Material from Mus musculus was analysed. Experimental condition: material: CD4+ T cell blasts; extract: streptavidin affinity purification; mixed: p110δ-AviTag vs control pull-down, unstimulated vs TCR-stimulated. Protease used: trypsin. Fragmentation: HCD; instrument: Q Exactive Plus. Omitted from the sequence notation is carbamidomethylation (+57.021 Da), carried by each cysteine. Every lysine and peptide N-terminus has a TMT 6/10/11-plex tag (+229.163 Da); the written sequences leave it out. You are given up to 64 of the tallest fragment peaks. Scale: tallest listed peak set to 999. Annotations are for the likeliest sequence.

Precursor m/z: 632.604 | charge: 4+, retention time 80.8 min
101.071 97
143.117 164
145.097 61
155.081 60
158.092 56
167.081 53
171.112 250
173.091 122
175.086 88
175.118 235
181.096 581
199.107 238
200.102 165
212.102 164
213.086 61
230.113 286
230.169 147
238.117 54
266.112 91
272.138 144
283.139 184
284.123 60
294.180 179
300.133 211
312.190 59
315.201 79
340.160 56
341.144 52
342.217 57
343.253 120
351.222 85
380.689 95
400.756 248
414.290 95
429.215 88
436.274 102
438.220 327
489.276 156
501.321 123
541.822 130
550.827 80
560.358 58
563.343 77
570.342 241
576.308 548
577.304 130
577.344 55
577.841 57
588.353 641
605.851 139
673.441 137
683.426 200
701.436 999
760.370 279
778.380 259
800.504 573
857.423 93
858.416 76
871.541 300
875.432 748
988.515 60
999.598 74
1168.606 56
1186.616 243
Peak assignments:
101.071 imm(Q)
143.117 int. VA-CO
145.097 int. TA-CO
155.081 int. TA-H2O
158.092 y1-NH3
171.112 int. VA
173.091 int. TA
175.118 y1
181.096 int. PT-H2O
199.107 int. PT
200.102 int. AQ
212.102 int. QT-H2O
230.113 int. QT
230.169 whole tag
272.138 int. PW[Oxidation]-CO
294.180 int. IPT-H2O
300.133 int. PW[Oxidation]
312.190 int. IPT
343.253 b1
380.689 y7-H2O^2+
414.290 b2
429.215 y8-H2O^2+
438.220 y8^2+
489.276 y5
501.321 b3
560.358 a4
570.342 b4-H2O
576.308 y6
588.353 b4
673.441 a5
683.426 b5-H2O
701.436 b5
760.370 y7-H2O
778.380 y7
800.504 b6
857.423 y8-H2O
871.541 b7
875.432 y8
988.515 y9
999.598 b8
1168.606 y11-H2O
1186.616 y11
Best hit: IASSIVAQTAGIPTLPW[Oxidation]SGSGLR
Conf.: 90%
PTMs: oxidation on W17 | Matched intensity: 83% | Bond coverage: 15 of 22 | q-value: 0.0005 | From protein: Acetyl-CoA carboxylase 1 (Acaca, Q5SWU9) | Location: 243-265 | Organism: Mus musculus